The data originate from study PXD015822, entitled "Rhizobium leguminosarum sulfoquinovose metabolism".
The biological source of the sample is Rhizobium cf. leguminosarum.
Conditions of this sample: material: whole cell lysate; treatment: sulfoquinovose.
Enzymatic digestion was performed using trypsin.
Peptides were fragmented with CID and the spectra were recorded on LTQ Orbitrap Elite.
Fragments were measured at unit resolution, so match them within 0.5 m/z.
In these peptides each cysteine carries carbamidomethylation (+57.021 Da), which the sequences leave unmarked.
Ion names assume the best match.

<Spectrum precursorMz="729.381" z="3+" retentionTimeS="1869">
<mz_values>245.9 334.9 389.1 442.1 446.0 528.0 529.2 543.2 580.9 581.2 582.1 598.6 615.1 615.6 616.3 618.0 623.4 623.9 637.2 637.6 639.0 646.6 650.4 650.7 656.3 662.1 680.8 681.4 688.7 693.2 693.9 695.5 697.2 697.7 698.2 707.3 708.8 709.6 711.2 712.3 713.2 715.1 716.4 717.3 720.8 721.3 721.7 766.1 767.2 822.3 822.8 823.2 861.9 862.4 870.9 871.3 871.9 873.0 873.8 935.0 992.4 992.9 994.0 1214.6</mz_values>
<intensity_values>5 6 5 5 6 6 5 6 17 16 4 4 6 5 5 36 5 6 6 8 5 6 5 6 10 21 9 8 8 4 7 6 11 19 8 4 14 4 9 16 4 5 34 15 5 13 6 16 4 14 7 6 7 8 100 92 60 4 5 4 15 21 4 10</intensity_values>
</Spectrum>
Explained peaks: 442.1: y4 | 637.6: y12^2 | 680.8: y13^2 | 716.4: y14^2 | 870.9: y17^2 | 581.2: y17^3 | 935.0: y18^2 | 992.9: y19^2 | 721.3: b14-18^2 | 656.3: b6 or y6 | 662.1: b13^2 or y19^3 | 766.1: y15^2 or b15^2 | 822.3: b16^2 or y16^2 | 862.4: y17-17^2 or y17-18^2
Proposed peptide: TTDQPLVASHSNAHALTPVAR
Confidence in the match: 0.99
Modifications: none
Theoretical neutral mass: 2185.1240 Da
Explained intensity: 35%
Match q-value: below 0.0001
Stretches of unproven order: P5-V7, H10-T17, P18-R21